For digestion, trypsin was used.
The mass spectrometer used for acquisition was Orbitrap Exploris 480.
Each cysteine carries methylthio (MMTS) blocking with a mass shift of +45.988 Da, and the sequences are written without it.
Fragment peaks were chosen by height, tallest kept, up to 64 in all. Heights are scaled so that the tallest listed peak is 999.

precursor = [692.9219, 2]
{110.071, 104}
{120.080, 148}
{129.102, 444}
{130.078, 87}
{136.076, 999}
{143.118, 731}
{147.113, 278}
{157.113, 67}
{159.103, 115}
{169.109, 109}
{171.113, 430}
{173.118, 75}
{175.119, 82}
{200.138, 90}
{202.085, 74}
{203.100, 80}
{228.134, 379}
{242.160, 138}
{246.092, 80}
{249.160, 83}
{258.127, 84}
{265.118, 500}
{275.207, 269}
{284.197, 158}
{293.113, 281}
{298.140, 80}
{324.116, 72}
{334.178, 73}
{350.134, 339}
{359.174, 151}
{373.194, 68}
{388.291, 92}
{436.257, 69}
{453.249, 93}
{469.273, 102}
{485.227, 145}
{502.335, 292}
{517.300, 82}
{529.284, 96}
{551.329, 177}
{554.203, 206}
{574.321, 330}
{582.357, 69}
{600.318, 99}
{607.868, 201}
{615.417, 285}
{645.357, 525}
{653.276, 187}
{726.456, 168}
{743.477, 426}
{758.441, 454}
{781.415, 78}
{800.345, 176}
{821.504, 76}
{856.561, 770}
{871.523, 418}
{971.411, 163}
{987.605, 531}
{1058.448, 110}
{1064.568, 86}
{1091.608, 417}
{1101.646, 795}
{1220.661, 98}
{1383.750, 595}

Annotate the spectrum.
y1 +K (147.113), y2 +K (275.207), y3 +I (388.291), y4 +N (502.335), y5 +I (615.417), y6 +Q (743.477), y7 +L (856.561), y8 +M (987.605), y9 +N (1101.646), y9^2 (551.329), y10^2 +L (607.868), b2 +GI (171.113), b3 +L (284.197), b5 +NM (529.284), y1-H2O (129.102), y6-NH3 (726.456), a2 (143.118), int LNM (359.174), int LQIN (469.273)

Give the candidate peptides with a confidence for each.
GILNMLQINIKK
Assignment confidence: almost certain, 99%
Likely co-fragmented peptide: YEGYLLAGLQEK, 2+, precursor 692.36. Ions: b2 (293.113), b3 (350.134), y4 (517.300), y5 (574.321), y6 (645.357), y7 (758.441), y8 (871.523), y10 (1091.608)